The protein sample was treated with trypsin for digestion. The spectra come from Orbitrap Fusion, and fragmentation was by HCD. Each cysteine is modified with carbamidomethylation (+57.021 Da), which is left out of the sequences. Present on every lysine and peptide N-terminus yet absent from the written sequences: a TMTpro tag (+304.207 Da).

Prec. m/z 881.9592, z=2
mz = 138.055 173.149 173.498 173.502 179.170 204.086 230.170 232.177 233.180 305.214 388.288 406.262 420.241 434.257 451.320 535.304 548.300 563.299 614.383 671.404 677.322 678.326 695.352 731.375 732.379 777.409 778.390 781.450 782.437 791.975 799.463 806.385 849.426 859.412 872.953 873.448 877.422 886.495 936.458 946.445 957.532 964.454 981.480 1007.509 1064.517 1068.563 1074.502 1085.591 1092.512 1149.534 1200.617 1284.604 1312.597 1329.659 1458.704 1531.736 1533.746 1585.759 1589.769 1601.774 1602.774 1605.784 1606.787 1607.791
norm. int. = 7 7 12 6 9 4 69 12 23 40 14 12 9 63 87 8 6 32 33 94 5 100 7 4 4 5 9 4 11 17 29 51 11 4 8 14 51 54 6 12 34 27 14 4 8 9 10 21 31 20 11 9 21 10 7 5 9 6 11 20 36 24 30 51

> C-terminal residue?
K = lysine.

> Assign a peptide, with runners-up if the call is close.
EEDQASQGYK (prob. 0.99)

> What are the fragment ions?
678.33 [b3] | 671.40 [y3] | 451.32 [y1] | 434.26 [b1] | 886.50 [y5] | 877.42 [b5] | 806.39 [b4] | 305.21 [tag ion] | 957.53 [y6] | 614.38 [y2] | 563.30 [b2] | 1092.51 [b7] | 799.46 [y4] | 964.45 [b6] | 1312.60 [b9] | 1085.59 [y7] | 1149.53 [b8] | 873.45 [precursor-NH3^2+] | 406.26 [a1] | 946.45 [b6-H2O] | 849.43 [a5] | 1200.62 [y8] | 782.44 [y4-NH3] | 1074.50 [b7-H2O] | 1329.66 [y9] | 778.39 [a4] | 1068.56 [y7-NH3] | 1284.60 [a9] | 535.30 [a2] | 872.95 [precursor-H2O^2+] | 1064.52 [a7] | 936.46 [a6] | 859.41 [b5-H2O] | 781.45 [y4-H2O]

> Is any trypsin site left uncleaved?
None.

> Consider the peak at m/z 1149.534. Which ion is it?
m/z 1149.534 is identified as b8, representing the first 8 residues (EEDQASQG), charge 1+.

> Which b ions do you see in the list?
b1, b2, b3, b4, b5, b6, b7, b8 and b9.

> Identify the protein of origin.
Rho GTPase-activating protein 35 (Arhgap35, P81128), residues 1190 to 1199.